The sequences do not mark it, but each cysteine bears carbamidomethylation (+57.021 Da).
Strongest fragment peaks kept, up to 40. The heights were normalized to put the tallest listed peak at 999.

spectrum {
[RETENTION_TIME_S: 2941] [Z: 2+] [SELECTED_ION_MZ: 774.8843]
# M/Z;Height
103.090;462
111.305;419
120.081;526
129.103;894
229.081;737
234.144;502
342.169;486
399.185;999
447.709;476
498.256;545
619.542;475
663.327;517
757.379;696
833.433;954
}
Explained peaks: 234.14 y2 +SK | 663.33 y7 | 833.43 y9 +GI | 229.08 b2 +(+42.01)-AD | 342.17 b3 +I | 399.19 b4 +G | 498.26 b5 +V | 129.10 y1-H2O
Candidate: (+42.01)-ADIGVAM(+15.99)GIAGSDVSK
Estimated probability: 40%
Observed mass: 1547.754 Da

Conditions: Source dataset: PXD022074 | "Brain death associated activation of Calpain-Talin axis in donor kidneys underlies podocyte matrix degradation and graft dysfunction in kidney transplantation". Organism(s): Homo sapiens. The sample: run type: fraction series; material: kidney cortex biopsy, pooled; fraction: gel slice 07. Proteolysis: trypsin. The mass spectrometer was Q Exactive HF.